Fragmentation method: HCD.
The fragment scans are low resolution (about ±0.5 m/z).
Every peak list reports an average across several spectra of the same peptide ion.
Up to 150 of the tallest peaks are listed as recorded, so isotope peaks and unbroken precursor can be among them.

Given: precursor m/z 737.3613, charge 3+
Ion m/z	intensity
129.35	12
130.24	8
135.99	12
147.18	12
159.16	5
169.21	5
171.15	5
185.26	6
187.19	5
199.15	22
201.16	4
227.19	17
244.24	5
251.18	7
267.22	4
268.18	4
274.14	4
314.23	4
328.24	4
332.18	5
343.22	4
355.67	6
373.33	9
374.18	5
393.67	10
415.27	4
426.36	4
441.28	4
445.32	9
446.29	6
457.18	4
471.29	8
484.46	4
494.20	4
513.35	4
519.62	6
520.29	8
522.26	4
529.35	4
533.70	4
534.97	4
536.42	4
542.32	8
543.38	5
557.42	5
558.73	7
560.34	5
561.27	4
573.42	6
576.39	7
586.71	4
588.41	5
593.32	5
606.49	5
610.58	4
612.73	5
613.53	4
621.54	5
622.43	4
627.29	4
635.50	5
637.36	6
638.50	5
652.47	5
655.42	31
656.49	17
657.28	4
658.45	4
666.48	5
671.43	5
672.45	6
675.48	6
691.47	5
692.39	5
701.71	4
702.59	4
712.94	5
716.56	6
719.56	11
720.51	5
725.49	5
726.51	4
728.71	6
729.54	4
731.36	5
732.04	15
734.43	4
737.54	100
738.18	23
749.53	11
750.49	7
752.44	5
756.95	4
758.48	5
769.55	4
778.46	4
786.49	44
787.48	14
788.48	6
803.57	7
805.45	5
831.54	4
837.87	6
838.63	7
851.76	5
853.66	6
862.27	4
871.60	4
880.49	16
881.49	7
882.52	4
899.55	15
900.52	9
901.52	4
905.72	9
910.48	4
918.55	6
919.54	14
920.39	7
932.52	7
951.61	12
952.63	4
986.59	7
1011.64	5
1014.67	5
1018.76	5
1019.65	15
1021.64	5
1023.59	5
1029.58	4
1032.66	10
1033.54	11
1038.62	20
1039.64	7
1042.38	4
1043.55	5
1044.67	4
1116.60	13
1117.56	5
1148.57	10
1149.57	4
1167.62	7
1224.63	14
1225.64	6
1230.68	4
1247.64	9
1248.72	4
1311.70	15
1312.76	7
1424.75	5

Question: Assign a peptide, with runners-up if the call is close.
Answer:
1) QRADALMLSGESAMGRYPEK [0.99]

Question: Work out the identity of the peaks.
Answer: 147.18 (y1) | 267.22 (b2-H2O) | 268.18 (b2-NH3) | 373.33 (y3) | 471.29 (b4) | 536.42 (y4) | 542.32 (b5) | 655.42 (b6) | 692.39 (y5) | 712.94 (y13^2) | 749.53 (y6) | 778.46 (y14^2) | 786.49 (b7) | 787.48 (b7+i) | 880.49 (y7) | 899.55 (b8) | 900.52 (b8+i) | 919.54 (b17^2) | 951.61 (y8) | 952.63 (y8+i) | 986.59 (b9) | 1032.66 (b19^2 or y19-H2O^2) | 1038.62 (y9) | 1039.64 (y9+i) | 1043.55 (b10) | 1044.67 (b10+i) | 1167.62 (y10) | 1224.63 (y11) | 1225.64 (y11+i) | 1311.70 (y12) | 1312.76 (y12+i) | 1424.75 (y13)

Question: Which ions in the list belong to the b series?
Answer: b4, b5, b6, b7, b8, b9, b10 and b17.

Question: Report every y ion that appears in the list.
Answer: y1, y3, y4, y5, y6, y7, y8, y9, y10, y11, y12, y13 and y14.

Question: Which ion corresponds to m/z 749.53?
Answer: m/z 749.53, ion y6, the last 6 residues (GRYPEK), charge 1+.